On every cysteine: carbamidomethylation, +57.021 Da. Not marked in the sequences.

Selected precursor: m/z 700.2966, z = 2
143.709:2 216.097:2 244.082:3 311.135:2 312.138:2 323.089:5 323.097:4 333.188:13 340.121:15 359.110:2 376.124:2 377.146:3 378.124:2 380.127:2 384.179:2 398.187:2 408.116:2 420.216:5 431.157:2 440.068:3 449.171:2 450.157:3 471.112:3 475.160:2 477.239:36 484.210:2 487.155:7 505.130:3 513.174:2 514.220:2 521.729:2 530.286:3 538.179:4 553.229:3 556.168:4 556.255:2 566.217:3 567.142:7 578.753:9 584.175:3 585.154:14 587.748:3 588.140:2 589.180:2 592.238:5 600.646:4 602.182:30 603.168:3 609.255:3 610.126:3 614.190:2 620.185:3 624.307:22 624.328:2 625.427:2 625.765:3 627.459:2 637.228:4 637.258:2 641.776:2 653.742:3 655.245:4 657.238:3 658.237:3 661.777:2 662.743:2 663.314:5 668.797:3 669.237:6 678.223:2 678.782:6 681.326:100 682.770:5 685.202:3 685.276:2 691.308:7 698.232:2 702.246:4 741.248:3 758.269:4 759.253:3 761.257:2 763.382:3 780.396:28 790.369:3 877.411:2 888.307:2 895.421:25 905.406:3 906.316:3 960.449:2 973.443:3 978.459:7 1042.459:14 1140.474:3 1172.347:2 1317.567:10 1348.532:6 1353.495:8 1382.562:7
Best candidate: ENNM[Oxidation]DVGFGSGTR
Confidence in the match: almost certain
PTMs: oxidation on M4
Backbone bonds with an ion: 9 of 12
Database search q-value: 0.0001
Protein: Aminopeptidase N (ANPEP, P79098)
Taxon: Bos taurus
Measured neutral mass: 1398.579 Da
Assignments: a2 216.097, y3 333.188, b3-H2O 340.121, int(NNM[Oxidation]) 376.124, y4 420.216, y5 477.239, b4-H2O 487.155, y10++ 521.729, y11++ 578.753, b5-H2O 602.182, b5-NH3 603.168, y6 624.307, y7-H2O 663.314, y7 681.326, b7-H2O 758.269, b7-NH3 759.253, y8 780.396, y9-H2O 877.411, y9 895.421, b8-NH3 906.316, y10-CH4SO 978.459, y10 1042.459

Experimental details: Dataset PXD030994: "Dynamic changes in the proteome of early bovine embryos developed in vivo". In terms of species, the sample is from Bos taurus. The study follows proteome changes across preimplantation development of bovine embryos produced in vivo in superovulated, inseminated donor cows. Pools of embryos at successive stages (8-12 cell, morula, compact morula, blastocyst in these runs) were compared by label-free spectral counting, with pairwise comparisons between consecutive stages. Embryo pools lysed, reduced, alkylated and Trypsin/LysC digested with PreOmics iST kit; one embryo-equivalent (~300 ng) on Aurora C18 nanoLC column, 120 min gradient, timsTOF Pro DDA-PASEF; spectral counting quantification. Recorded for this sample: strain: Holstein (donor dams); material: pooled embryos; setting: developed in vivo; time: blastocyst. The enzyme used for digestion was trypsin. The instrument used was timsTOF Pro.